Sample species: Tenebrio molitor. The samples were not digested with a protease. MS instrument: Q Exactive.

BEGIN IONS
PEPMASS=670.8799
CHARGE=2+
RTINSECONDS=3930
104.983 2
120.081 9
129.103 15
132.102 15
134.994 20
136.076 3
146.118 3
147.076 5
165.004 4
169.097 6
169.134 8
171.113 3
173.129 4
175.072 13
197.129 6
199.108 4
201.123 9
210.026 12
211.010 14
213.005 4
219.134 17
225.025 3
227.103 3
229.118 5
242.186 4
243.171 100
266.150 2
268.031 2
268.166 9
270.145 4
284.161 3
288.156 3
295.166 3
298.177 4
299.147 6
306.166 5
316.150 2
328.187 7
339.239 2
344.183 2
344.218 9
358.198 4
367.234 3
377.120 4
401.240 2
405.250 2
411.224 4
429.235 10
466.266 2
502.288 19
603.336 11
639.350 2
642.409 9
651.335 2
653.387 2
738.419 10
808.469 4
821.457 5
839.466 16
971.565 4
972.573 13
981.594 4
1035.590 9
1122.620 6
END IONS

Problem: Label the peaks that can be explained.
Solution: y1 +L (132.102) | y2 +S (219.134) | y3 +S (306.166) | y5 +PV (502.288) | y6 +T (603.336) | b2 +LK (242.186) | b3 +Y (405.250) | b5 +SF (639.350) | b6 +V (738.419) | b7 +T (839.466) | b9 +PV (1035.590) | b10 +S (1122.620) | y2-H2O (201.123) | y3-H2O (288.156) | b7-H2O (821.457) | int. PVS-H2O (266.150) | int. PVS (284.161) | int. VTP (298.177) | immonium F (120.081) | immonium Y (136.076)

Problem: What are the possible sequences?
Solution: {"LKYSFVTPVSSL": "99%"}

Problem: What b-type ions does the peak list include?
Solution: b2, b3, b5, b6, b7, b9 and b10.

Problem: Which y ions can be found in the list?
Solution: y1, y2, y3, y5 and y6.

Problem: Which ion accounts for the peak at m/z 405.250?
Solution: It is b3 at m/z 405.250: the first 3 residues (LKY), charge 1+.

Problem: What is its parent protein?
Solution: Beta-catenin-like protein 1 (GEV33_011969, A0A8J6HAG7), residues 927 to 938.